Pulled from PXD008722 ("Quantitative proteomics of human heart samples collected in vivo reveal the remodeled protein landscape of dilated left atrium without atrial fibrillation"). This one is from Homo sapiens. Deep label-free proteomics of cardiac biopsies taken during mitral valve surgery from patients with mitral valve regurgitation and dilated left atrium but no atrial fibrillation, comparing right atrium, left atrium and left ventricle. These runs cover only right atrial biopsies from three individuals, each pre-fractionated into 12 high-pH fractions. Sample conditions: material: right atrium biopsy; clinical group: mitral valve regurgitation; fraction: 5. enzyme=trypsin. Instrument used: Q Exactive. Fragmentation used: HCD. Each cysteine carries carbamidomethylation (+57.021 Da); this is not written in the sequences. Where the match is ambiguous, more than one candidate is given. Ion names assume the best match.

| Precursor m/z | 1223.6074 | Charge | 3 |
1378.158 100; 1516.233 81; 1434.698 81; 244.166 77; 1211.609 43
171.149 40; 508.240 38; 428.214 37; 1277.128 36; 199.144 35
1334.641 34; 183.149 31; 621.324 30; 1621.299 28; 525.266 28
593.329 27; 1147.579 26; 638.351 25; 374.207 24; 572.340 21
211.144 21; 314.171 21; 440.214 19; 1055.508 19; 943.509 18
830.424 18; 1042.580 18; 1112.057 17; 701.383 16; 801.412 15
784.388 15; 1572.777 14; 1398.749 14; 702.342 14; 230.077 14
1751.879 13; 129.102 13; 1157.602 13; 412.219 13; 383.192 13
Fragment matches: 244.166 (y2), 572.340 (y5), 701.383 (y6), 830.424 (y7), 943.509 (y8), 1042.580 (y9), 1157.602 (y10), 1398.749 (y12), 1751.879 (y15), 1112.057 (y20++), 1147.579 (y21++), 1211.609 (y23++), 1277.128 (y24++), 1334.641 (y25++), 1378.158 (y26++), 1434.698 (y27++), 1516.233 (y28++), 1572.777 (y29++), 1621.299 (y30++), 199.144 (b2), 314.171 (b3), 428.214 (b4), 525.266 (b5), 638.351 (b6), 801.412 (b7), 129.102 (y1-H2O), 508.240 (b5-NH3), 621.324 (b6-NH3), 784.388 (b7-NH3), 171.149 (a2), 183.149 (internal-PI-CO), 211.144 (internal-PI), 230.077 (internal-DN), 374.207 (internal-PIY), 440.214 (internal-DNPI)
Possible identities:
- VVDNPIYLSDMGAALTGAESHELQDVLEETNIPK	99%
Mods: none; Molecular formula: C159H254N40O57S; Monoisotopic mass: 3667.7927 Da; Mass error: +2.1 ppm; Matched intensity: 93%; Bond coverage: 21 of 33; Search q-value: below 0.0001